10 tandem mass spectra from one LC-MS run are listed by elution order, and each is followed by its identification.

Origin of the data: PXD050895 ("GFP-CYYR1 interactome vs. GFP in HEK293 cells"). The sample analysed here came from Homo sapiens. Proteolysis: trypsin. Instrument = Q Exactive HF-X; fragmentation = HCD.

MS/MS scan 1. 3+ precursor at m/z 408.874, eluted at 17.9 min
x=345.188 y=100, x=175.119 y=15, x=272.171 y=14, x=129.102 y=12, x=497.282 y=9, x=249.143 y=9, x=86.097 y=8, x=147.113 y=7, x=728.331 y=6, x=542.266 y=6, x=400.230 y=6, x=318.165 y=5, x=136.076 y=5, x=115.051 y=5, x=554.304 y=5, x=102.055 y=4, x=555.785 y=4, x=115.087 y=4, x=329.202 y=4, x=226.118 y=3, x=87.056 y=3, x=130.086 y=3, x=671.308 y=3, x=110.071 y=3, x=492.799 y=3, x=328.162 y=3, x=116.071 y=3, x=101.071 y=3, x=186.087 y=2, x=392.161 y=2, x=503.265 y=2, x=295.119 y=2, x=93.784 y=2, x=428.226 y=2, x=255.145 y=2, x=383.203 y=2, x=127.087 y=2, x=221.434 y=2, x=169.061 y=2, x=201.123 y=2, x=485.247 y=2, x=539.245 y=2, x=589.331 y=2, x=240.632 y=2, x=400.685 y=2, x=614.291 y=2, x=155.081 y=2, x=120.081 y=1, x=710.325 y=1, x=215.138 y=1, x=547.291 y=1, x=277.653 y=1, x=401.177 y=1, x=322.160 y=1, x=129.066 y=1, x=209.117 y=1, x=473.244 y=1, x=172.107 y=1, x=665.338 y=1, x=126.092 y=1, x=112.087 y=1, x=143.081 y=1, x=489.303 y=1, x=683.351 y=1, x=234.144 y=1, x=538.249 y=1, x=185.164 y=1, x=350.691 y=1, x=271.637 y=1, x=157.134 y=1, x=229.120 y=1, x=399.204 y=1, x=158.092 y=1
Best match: GGGRVDEGPQPR (0.99)
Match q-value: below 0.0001
Ion assignments: 175.119 is y1, 272.171 is y2, 497.282 is y4, 249.143 is y4²⁺, 728.331 is b8, 542.266 is b6, 400.230 is y3, 115.051 is b2, 554.304 is y5, 102.055 is imm(E), 555.785 is y10²⁺, 87.056 is a2, 671.308 is b7, 101.071 is imm(Q), 428.226 is internal-GRVD, 255.145 is y2-NH3, 383.203 is y3-NH3, 240.632 is y4-NH3²⁺, 710.325 is b8-H2O, 277.653 is y5²⁺, 665.338 is y6-H2O, 112.087 is imm(R-NH3), 683.351 is y6, 271.637 is b6²⁺, 158.092 is y1-NH3

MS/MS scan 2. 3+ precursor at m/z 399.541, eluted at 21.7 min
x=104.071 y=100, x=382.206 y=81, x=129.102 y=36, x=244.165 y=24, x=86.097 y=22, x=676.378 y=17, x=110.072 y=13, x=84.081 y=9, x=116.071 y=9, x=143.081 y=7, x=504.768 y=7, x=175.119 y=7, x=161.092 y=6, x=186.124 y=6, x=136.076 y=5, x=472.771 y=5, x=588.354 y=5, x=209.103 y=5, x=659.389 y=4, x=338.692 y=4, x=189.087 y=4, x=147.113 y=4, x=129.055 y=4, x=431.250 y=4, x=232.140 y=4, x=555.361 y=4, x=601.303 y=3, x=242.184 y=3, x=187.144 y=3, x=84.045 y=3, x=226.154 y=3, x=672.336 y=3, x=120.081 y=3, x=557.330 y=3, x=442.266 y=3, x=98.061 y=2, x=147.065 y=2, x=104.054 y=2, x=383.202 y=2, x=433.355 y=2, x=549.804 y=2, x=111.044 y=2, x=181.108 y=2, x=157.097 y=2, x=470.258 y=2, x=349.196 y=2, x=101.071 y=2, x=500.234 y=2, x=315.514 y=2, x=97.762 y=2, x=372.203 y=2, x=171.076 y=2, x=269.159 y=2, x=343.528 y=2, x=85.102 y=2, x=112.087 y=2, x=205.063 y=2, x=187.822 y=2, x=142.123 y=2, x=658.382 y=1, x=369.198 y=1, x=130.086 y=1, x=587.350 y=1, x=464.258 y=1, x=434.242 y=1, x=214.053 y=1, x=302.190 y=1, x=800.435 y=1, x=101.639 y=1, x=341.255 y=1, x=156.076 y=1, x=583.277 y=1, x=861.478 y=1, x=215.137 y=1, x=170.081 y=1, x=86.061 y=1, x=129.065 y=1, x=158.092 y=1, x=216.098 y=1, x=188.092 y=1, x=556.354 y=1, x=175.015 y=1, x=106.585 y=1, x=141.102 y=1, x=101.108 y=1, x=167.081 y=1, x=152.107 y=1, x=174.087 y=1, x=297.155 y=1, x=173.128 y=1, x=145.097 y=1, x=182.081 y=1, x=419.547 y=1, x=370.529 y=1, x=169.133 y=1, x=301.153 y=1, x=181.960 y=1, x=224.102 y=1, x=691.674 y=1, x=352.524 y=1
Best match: STM(+15.99)GKPQRLY (0.90)
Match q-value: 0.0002
Ion assignments: 86.097 is imm(L/I), 676.378 is y5, 84.081 is imm(K-NH3), 504.768 is y8²⁺, 161.092 is a2, 136.076 is imm(Y), 472.771 is y8-CH4SO²⁺, 338.692 is y5²⁺, 189.087 is b2, 431.250 is y7²⁺, 84.045 is imm(Q-NH3), 104.054 is imm(M), 101.071 is imm(Q), 171.076 is b2-H2O, 112.087 is imm(R-NH3), 434.242 is y3-NH3, 101.108 is imm(K), 182.081 is y1, 370.529 is y9³⁺

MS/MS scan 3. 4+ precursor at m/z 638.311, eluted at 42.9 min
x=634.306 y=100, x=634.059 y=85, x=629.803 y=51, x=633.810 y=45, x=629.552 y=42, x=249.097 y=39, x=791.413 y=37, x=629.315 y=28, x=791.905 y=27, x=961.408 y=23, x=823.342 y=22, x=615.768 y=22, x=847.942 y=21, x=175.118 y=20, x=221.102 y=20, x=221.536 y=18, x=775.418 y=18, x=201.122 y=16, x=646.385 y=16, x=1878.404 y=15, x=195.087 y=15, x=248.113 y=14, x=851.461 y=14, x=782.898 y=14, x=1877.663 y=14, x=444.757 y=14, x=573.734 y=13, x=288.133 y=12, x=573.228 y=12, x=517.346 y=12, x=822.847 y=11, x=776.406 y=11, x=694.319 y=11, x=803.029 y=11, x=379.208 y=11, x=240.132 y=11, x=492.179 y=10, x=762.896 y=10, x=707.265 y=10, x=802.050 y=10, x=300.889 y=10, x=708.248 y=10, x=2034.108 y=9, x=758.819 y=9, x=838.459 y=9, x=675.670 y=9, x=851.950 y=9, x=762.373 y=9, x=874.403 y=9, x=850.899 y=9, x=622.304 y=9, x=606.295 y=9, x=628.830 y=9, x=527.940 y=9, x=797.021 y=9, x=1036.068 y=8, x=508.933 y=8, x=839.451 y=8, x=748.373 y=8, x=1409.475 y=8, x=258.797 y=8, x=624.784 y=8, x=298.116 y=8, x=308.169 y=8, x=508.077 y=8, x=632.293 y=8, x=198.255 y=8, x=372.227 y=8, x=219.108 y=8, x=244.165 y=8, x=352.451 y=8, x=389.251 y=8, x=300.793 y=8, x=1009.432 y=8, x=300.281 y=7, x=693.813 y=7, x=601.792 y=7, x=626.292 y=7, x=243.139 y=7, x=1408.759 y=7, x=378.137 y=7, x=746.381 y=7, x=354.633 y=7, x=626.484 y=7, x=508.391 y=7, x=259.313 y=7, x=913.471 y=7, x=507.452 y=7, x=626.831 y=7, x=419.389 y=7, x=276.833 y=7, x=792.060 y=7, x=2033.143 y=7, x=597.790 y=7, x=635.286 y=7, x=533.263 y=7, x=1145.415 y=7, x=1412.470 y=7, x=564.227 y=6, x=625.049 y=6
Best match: QHEDQSMIGHLQEELEEKNKK (0.99)
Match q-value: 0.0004
Ion assignments: 634.306 is parent-NH3⁴⁺+i, 634.059 is parent-NH3⁴⁺, 633.810 is parent-H2O⁴⁺, 249.097 is b2-NH3, 791.413 is y13²⁺, 629.315 is y10-NH3²⁺, 823.342 is b14-NH3²⁺, 847.942 is y14²⁺, 775.418 is y6, 646.385 is y5, 195.087 is internal-GH, 248.113 is b2-H2O, 782.898 is y13-NH3²⁺, 444.757 is y7²⁺, 573.734 is b10-NH3²⁺, 573.228 is b10-H2O²⁺, 517.346 is y4, 822.847 is b14-H2O²⁺, 694.319 is b12-NH3²⁺, 379.208 is y6-H2O²⁺, 492.179 is b4-H2O, 762.896 is y12²⁺, 707.265 is b6-H2O, 802.050 is b20³⁺, 708.248 is b6-NH3, 758.819 is b13-NH3²⁺, 762.373 is y19³⁺, 606.295 is y20⁴⁺, 628.830 is y10-H2O²⁺, 527.940 is y13³⁺, 508.933 is y12³⁺, 839.451 is y14-NH3²⁺, 308.169 is internal-IGH, 372.227 is y3-NH3, 389.251 is y3, 693.813 is b12-H2O²⁺, 378.137 is b3-NH3, 354.633 is b6-NH3²⁺, 913.471 is y15²⁺

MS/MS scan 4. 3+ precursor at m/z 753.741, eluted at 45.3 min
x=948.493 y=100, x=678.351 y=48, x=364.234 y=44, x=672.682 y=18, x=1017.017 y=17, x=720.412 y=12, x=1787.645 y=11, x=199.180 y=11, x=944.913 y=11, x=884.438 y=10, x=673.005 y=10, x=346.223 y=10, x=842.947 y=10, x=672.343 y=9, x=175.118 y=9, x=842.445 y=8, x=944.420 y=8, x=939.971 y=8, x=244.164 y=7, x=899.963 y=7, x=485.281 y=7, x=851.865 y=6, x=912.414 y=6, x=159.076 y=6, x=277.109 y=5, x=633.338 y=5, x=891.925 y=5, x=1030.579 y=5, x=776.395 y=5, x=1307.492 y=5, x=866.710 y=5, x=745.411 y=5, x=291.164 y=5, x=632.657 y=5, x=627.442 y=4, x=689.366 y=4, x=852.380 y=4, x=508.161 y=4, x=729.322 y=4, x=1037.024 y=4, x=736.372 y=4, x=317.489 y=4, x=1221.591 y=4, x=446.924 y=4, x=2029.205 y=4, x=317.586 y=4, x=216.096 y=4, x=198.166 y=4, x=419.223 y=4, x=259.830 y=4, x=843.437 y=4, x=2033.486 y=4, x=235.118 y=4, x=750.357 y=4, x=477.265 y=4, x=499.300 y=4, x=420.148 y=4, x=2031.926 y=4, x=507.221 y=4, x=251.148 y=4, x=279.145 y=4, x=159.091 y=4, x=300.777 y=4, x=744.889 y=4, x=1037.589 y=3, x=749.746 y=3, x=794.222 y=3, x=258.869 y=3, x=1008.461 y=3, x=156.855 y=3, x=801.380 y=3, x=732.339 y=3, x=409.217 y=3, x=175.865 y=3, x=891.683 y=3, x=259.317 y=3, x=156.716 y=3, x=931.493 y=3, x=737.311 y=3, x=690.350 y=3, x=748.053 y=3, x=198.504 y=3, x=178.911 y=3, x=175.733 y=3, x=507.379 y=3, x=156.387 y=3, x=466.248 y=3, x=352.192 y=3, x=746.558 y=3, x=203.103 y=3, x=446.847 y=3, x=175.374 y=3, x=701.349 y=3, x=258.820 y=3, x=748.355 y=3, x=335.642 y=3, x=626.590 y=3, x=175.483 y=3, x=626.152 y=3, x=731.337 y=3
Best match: LIHPDEDISLEERRAQLPK (0.90)
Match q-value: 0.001
Ion assignments: 948.493 is y16²⁺, 678.351 is y17³⁺, 364.234 is b3, 1017.017 is y17²⁺, 720.412 is y12²⁺, 199.180 is a2, 346.223 is b3-H2O, 842.947 is y14²⁺+i, 842.445 is y14²⁺, 939.971 is y16-NH3²⁺, 244.164 is y2, 899.963 is y15²⁺, 843.437 is b14-H2O²⁺, 499.300 is y8²⁺, 748.053 is parent-NH3³⁺

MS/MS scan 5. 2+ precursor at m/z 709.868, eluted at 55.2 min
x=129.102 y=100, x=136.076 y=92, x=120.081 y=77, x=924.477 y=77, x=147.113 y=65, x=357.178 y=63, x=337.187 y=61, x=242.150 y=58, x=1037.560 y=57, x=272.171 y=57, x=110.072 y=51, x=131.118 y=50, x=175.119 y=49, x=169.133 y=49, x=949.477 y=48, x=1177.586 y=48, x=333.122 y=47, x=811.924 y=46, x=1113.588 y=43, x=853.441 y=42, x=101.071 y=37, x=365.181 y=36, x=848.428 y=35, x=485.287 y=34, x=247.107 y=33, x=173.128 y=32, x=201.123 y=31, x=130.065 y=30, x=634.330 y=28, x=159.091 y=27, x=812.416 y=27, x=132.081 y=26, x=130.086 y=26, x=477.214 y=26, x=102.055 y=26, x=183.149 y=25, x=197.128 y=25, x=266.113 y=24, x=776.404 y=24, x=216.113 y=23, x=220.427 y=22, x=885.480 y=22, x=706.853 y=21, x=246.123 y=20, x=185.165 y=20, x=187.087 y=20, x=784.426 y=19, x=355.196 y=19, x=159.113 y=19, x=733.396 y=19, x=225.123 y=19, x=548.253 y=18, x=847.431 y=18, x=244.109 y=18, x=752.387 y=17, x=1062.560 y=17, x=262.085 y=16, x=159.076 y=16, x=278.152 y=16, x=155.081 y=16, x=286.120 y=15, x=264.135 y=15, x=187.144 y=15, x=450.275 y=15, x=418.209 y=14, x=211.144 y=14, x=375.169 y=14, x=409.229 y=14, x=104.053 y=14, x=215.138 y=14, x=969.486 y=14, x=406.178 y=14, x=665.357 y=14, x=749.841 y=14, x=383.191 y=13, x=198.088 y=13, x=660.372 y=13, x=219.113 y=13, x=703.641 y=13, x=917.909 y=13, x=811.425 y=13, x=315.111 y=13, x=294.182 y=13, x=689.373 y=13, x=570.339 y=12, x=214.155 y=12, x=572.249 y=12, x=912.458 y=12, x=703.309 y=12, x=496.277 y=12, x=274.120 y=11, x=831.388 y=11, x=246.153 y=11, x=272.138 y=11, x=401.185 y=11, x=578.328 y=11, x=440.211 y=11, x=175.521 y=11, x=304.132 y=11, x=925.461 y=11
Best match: LQDLTDVQIM(+15.99)AR (0.99)
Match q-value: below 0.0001
Ion assignments: 357.178 is b3, 242.150 is b2, 175.119 is y1, 949.477 is y8, 1177.586 is y10, 1113.588 is y10-CH4SO, 101.071 is imm(Q), 848.428 is y7, 634.330 is y5, 885.480 is y8-CH4SO, 784.426 is y7-CH4SO, 733.396 is y6, 225.123 is b2-NH3, 1062.560 is y9, 104.053 is imm(M), 570.339 is y5-CH4SO, 214.155 is a2, 246.153 is y2

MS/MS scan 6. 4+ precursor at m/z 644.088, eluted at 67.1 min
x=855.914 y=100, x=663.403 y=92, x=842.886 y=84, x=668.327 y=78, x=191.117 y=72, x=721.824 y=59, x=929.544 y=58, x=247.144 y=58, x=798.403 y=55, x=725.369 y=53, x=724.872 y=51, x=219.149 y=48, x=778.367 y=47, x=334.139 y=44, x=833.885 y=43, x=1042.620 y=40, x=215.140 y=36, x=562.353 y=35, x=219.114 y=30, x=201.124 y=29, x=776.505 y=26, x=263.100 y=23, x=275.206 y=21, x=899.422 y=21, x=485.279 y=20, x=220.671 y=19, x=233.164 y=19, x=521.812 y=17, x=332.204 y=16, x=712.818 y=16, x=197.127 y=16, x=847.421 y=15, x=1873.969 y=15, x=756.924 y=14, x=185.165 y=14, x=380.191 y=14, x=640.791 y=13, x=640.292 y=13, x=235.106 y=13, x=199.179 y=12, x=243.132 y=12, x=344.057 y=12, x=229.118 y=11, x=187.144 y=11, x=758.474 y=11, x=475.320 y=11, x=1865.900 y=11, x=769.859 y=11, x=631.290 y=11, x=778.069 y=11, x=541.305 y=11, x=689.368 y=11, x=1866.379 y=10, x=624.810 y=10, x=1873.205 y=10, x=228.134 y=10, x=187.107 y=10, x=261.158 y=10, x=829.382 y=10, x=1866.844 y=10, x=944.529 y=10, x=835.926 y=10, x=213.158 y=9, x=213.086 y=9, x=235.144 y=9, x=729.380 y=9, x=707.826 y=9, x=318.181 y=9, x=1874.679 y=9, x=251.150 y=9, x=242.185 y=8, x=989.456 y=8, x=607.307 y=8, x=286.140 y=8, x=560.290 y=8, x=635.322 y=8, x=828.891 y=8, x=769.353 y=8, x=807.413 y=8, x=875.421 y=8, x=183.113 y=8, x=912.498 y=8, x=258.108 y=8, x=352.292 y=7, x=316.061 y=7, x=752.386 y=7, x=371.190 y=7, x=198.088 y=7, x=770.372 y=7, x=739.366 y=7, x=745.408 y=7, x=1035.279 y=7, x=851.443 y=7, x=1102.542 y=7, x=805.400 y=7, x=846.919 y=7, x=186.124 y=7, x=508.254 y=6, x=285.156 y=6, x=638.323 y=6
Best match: EIHQDWANREYIEIITSSIKK (0.99)
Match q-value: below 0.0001
Ion assignments: 663.403 is y6, 842.886 is b13²⁺, 721.824 is b11²⁺, 778.367 is b12²⁺, 833.885 is b13-H2O²⁺, 215.140 is a2, 562.353 is y5, 275.206 is y2, 899.422 is b14²⁺, 332.204 is y6²⁺, 712.818 is b11-H2O²⁺, 380.191 is b3, 640.791 is b10²⁺+i, 640.292 is b10²⁺, 243.132 is b2, 758.474 is y7-H2O, 475.320 is y4, 769.859 is b12-NH3²⁺, 631.290 is b10-H2O²⁺, 689.368 is y17³⁺, 769.353 is b12-H2O²⁺, 508.254 is b4

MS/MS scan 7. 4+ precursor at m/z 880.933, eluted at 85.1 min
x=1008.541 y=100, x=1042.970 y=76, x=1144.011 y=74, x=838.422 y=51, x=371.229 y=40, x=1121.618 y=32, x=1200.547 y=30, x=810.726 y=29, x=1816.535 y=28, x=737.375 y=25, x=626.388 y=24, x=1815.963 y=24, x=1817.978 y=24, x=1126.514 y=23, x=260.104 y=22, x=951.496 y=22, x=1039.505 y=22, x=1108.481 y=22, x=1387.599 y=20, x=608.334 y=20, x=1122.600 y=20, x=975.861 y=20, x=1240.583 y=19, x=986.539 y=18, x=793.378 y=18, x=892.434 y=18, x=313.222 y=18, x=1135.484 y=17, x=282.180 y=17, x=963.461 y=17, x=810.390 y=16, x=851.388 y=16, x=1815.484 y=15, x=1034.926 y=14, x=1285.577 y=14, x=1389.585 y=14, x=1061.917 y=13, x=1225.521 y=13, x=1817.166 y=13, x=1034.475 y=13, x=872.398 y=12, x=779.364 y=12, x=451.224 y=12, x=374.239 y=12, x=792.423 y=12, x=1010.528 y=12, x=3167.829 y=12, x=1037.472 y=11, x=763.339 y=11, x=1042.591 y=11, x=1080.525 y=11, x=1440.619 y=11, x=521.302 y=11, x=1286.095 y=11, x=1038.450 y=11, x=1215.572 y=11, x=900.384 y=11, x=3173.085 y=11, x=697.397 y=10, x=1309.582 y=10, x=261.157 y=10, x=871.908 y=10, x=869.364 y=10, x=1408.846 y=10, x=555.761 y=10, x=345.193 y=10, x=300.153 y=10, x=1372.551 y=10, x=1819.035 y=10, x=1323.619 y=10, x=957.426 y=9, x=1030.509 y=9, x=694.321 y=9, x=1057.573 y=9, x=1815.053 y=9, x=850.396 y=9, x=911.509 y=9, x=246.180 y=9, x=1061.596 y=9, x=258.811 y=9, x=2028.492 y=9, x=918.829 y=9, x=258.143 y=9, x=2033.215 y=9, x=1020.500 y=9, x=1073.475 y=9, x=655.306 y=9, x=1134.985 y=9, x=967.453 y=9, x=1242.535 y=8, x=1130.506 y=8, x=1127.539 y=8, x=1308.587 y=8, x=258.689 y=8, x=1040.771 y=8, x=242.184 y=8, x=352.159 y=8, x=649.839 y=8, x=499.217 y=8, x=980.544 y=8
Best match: AAHSEGNTTAGLDMREGTIGDMAILGITESFQVK (0.90)
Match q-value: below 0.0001
Ion assignments: 1008.541 is y9, 1042.970 is b21²⁺, 1144.011 is b23²⁺, 838.422 is y7, 1121.618 is y10, 1200.547 is b24²⁺, 737.375 is y6, 951.496 is y8, 1108.481 is b22²⁺, 608.334 is y5, 1135.484 is b23-NH3²⁺, 1285.577 is b26²⁺, 1225.521 is b13, 1034.475 is b21-NH3²⁺, 374.239 is y3, 521.302 is y4, 900.384 is b18²⁺, 261.157 is y4²⁺, 869.364 is b9, 555.761 is b12²⁺, 246.180 is y2, 1134.985 is b23-H2O²⁺, 499.217 is b11²⁺

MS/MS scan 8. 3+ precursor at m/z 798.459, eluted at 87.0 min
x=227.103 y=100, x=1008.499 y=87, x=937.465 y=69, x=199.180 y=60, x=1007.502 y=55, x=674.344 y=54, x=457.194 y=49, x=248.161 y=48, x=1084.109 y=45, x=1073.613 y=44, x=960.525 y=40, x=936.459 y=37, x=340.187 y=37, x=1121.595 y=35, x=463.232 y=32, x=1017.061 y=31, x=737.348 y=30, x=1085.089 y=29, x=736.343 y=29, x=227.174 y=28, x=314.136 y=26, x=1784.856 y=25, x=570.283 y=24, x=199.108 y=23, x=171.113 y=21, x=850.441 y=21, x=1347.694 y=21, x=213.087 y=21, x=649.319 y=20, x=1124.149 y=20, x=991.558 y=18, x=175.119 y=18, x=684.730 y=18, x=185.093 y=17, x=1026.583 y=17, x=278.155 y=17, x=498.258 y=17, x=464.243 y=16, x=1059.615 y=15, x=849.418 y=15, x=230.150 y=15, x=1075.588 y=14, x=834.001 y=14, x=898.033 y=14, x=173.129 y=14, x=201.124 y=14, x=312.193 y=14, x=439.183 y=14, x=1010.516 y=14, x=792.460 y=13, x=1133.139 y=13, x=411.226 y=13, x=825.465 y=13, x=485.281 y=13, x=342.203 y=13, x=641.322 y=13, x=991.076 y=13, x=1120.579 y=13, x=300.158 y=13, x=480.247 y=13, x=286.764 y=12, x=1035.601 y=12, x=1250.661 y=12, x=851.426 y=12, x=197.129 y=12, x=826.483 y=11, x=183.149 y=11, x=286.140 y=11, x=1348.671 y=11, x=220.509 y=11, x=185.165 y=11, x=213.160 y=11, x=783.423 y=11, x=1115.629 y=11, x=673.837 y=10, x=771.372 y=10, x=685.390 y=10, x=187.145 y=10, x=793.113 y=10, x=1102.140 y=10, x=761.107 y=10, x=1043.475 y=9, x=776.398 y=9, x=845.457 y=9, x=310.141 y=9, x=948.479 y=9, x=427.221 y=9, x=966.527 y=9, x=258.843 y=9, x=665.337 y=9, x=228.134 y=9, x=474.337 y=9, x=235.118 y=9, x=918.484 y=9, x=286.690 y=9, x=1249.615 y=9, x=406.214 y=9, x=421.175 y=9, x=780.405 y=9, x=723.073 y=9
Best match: LLDAWQGRPGASVGRLLELLTK (0.90)
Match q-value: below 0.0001
Ion assignments: 199.180 is a2, 248.161 is y2, 1084.109 is y20²⁺, 1073.613 is b20²⁺, 960.525 is b18²⁺, 1017.061 is b19²⁺, 227.174 is b2, 1124.149 is b21²⁺, 684.730 is y19³⁺, 1026.583 is y19²⁺, 230.150 is y2-H2O, 1075.588 is y20-NH3²⁺, 834.001 is y16²⁺, 898.033 is y17²⁺, 792.460 is parent-H2O³⁺, 342.203 is b3, 991.076 is y18²⁺, 300.158 is internal-LDA, 1115.629 is b21-NH3²⁺, 474.337 is y4, 723.073 is y20³⁺

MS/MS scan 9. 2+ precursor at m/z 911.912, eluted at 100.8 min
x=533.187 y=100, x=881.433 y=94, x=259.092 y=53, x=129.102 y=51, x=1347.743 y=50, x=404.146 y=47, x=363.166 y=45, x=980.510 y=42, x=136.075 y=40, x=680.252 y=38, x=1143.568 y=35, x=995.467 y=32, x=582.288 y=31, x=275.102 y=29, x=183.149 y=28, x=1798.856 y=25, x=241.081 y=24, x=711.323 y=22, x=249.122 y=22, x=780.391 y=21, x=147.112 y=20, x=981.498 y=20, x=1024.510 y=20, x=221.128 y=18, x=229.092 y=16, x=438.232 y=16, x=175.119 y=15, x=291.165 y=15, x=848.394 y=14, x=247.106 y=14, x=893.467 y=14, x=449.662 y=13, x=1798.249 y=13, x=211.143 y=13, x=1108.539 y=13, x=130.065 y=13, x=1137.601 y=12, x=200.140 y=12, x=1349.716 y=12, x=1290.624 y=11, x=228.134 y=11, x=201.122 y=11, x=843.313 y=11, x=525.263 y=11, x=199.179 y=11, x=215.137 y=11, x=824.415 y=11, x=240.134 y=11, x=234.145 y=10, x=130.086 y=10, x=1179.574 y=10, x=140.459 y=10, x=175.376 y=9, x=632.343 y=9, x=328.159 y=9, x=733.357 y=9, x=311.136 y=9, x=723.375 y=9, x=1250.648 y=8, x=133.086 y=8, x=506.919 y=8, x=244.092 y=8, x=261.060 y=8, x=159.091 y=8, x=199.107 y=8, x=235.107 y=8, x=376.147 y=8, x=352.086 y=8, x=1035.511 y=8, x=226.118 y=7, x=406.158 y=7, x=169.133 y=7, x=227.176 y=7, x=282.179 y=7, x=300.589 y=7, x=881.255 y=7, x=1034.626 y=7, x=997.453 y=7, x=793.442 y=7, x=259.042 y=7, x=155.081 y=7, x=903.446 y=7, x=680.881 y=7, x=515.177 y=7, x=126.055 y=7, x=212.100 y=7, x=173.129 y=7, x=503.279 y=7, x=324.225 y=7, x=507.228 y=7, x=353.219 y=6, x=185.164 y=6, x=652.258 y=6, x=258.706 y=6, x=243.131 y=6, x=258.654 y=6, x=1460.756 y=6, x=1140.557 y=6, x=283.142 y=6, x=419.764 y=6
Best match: (-17.03)-QYEEFYVGLEGSFGSK (0.99)
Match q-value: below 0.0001
Ion assignments: 533.187 is b4, 881.433 is y9, 129.102 is y1-H2O, 404.146 is b3, 980.510 is y10, 136.075 is imm(Y), 680.252 is b5, 1143.568 is y11, 582.288 is y6, 275.102 is b2, 711.323 is y7, 147.112 is y1, 438.232 is y4, 291.165 is y3, 247.106 is a2, 1290.624 is y12, 843.313 is b6, 525.263 is y5, 824.415 is y8, 234.145 is y2, 130.086 is y1-NH3, 376.147 is a3, 406.158 is internal-EEF, 515.177 is b4-H2O, 652.258 is a5

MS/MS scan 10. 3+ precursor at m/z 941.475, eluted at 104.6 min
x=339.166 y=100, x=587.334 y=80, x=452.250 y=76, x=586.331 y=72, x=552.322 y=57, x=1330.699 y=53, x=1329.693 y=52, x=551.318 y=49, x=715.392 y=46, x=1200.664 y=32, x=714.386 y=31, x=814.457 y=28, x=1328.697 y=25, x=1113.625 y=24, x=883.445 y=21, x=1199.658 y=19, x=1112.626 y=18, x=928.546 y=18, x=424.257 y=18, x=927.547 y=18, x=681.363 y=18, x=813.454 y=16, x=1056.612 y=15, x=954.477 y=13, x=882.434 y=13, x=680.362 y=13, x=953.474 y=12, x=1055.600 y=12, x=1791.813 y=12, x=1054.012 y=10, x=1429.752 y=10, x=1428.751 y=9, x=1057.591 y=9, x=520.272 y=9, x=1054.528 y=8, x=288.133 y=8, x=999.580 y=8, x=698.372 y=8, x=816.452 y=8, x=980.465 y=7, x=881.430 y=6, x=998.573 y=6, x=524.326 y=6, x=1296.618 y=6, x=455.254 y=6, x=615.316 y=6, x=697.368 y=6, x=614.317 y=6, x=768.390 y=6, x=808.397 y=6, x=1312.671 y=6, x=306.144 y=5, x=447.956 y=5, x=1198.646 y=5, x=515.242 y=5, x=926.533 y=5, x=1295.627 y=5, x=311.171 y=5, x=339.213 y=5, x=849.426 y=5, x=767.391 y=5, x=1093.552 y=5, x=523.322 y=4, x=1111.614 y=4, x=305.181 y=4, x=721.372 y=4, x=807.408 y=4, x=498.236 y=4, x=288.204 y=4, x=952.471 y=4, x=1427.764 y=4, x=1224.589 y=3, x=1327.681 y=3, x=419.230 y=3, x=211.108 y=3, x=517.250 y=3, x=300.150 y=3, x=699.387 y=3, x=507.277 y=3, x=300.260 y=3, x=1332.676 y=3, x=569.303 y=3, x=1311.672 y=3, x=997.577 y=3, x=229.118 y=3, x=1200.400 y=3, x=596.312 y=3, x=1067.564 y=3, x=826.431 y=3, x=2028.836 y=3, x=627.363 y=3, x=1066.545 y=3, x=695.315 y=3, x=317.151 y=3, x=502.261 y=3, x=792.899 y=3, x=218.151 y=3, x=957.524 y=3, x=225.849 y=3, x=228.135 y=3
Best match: ASFITPVPGGVGPM(+15.99)TVAMLMQSTVESAK (0.90)
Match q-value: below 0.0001
Ion assignments: 813.454 is b8, 1054.012 is y21²⁺, 520.272 is b5, 288.133 is b3-H2O, 980.465 is y9, 306.144 is b3, 1295.627 is y12, 849.426 is y8, 1093.552 is y10, 305.181 is y3, 721.372 is y7, 1224.589 is y11, 1327.681 is b14, 419.230 is b4, 1332.676 is y26²⁺, 502.261 is b5-H2O, 218.151 is y2